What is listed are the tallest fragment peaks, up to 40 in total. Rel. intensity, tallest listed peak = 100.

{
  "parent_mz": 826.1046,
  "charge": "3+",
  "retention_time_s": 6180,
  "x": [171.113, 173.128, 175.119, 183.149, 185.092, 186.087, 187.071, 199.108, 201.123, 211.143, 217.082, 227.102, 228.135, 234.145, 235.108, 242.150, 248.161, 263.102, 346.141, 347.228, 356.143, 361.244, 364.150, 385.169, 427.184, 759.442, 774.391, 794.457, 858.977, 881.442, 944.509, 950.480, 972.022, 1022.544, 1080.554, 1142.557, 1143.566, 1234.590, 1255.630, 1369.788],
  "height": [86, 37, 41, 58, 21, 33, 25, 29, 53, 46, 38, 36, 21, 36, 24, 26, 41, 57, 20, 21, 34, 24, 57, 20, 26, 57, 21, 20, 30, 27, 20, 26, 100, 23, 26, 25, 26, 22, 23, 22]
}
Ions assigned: y2 +TK = 248.161; y3 +L = 361.244; y8 = 944.509; y12 = 1369.788; y14^2+ +AF = 794.457; y15^2+ +E = 858.977; y17^2+ +PE = 972.022; y18^2+ +T = 1022.544; b2 +AV = 171.113; internal FDT-18 = 346.141; internal PEE = 356.143; internal FDT = 364.150; internal PEEA = 427.184
Putative peptide: AVFDTPEEAFGVLRPVC[Carbamidomethyl]VQLTK [probable, 90%]
Formula: C112H178N28O33S
Monoisotopic mass: 2475.2832 Da
Matched intensity: 36%
From protein: TELO2-interacting protein 1 homolog (TTI1, O43156)
Taxon: Homo sapiens

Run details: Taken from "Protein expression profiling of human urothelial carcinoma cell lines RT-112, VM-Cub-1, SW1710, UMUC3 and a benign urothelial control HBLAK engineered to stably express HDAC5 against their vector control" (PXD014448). The material is from Homo sapiens. Sample details: strain: UM-UC-3; material: cultured cells; genotype: HDAC5 overexpression (lentiviral); health: urothelial carcinoma; medium: DMEM GlutaMAX with 10% fetal calf serum. The proteins were cleaved with trypsin. The spectra come from Q Exactive, and fragmentation was by HCD.